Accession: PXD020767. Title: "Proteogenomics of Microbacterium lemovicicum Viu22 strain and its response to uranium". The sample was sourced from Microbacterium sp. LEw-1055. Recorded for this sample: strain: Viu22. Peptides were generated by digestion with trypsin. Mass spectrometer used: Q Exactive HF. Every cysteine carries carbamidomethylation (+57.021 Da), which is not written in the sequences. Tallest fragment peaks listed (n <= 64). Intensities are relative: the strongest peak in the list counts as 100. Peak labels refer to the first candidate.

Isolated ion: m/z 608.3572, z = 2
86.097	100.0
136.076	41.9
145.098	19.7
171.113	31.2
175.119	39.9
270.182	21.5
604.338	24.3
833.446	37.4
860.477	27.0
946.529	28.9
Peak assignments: 86.097 imm(L/I) | 171.113 b2 | 175.119 y1 | 270.182 b3 | 604.338 y6 | 833.446 y9 | 946.529 y10
Interpretation: IGVIGTAGTIASR (0.90)
Molecular formula: C52H94N16O17 | Error: +1.3 ppm | Share of listed intensity explained: 76% | Backbone bonds with an ion: 5 of 12 | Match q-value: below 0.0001 | Neutral mass: 1214.700 Da